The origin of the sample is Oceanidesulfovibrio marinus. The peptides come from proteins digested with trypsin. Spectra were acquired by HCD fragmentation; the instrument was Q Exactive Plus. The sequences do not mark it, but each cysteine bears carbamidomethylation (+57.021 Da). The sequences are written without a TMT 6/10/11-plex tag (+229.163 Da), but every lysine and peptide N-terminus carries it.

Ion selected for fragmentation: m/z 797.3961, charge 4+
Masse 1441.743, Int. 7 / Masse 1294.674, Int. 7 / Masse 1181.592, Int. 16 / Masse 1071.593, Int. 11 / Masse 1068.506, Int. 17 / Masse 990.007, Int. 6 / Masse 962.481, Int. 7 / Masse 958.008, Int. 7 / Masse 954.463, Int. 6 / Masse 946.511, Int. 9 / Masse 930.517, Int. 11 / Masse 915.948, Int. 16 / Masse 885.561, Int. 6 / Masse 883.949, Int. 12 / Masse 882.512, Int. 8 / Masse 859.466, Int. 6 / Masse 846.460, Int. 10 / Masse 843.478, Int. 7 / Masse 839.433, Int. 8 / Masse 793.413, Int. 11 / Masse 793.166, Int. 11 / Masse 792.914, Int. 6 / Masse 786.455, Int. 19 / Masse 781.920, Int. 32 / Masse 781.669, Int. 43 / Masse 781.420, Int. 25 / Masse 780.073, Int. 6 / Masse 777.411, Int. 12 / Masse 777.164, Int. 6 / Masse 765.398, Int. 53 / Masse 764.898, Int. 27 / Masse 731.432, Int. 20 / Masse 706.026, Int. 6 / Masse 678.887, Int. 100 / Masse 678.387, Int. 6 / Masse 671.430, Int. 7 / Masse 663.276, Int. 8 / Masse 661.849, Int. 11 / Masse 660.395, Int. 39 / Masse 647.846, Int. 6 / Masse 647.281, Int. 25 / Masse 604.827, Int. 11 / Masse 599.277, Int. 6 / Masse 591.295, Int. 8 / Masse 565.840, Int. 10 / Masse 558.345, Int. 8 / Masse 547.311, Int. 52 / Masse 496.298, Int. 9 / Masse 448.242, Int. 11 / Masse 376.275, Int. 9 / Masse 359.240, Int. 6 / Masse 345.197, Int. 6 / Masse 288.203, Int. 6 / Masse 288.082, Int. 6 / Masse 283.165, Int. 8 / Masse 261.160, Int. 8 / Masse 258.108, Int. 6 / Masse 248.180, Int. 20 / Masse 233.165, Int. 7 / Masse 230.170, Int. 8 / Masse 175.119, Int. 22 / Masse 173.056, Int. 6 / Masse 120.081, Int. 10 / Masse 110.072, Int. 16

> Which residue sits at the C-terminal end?
Arginine [R].

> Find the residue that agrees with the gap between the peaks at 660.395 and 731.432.
The distance between the peaks is 71.037, which fits the residue mass of alanine (A), 71.037.

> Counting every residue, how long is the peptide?
The peptide has 27 residues.

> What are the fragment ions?
y1 at 175.12; y2 at 288.20; y3 at 359.24; y4 at 496.30; y7 at 839.43; y8 at 954.46; y9 at 1068.51; y10 at 1181.59; y10^2+ at 591.30; y11 at 1294.67; y11^2+ at 647.85; y12 at 1441.74; b2 at 448.24; b3 at 547.31; b4 at 660.40; b5 at 731.43; b6 at 846.46; y17-H2O^2+ at 990.01; internal-DGD at 288.08; imm. H at 110.07; imm. F at 120.08; whole tag at 230.17

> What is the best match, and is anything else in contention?
SMVIADGDGDGQQEIFIINDDEVHALR - firm, 99%

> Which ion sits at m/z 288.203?
Identity of m/z 288.203: y2 - the last 2 residues (LR), charge 1+.